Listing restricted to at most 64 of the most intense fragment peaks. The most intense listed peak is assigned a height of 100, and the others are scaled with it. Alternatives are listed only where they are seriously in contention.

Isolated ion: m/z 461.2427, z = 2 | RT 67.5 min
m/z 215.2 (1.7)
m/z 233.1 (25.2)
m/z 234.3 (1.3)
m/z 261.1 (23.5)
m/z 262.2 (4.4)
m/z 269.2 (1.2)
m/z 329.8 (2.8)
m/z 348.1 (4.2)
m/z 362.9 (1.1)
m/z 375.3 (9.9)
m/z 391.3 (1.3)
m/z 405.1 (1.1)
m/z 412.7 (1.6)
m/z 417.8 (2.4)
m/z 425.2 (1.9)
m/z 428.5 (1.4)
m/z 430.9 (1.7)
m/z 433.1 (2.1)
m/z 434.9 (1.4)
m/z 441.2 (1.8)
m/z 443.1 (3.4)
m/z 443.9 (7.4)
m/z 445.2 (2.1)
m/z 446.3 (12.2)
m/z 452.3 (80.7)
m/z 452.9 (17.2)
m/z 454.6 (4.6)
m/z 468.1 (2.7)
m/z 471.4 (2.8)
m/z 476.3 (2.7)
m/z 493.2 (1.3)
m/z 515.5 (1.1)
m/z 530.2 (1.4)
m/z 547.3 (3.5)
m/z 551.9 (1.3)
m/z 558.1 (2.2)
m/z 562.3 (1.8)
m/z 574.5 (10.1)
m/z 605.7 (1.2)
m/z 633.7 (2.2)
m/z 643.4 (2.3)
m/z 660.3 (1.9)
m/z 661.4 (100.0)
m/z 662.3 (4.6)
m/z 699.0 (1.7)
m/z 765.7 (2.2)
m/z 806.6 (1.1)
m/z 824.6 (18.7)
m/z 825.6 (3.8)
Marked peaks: 262.2 is y2; 375.3 is y3; 446.3 is y4; 574.5 is y5; 661.4 is y6; 824.6 is y7; 261.1 is b2; 348.1 is b3; 476.3 is b4; 547.3 is b5; 233.1 is a2; 452.3 is p-H2O++; 662.3 is y6 13C; 825.6 is y7 13C
Peptide call: PYSQALSR (prob. 0.99)
Chemical formula: C40H64N12O13 | Intensity explained: 78% | Bonds covered: 6 of 7 | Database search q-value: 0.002 | Residues whose order the peaks leave open: S7-R8

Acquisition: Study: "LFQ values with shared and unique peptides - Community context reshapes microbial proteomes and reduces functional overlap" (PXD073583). Cell pellets sonicated, proteins separated by SDS-PAGE with in-gel digestion, or S-Trap plus basic pH reversed-phase fractionation for pairwise pellets; supernatants enriched with StrataClean beads then gel. C18 nanoLC, CID data-dependent MS/MS on LTQ Orbitrap, Velos Pro or Elite. Sample details: medium: YCFA medium. The digesting enzyme was trypsin. Spectra were acquired by CID fragmentation. Fragments were measured at unit resolution, so match them within 0.5 m/z.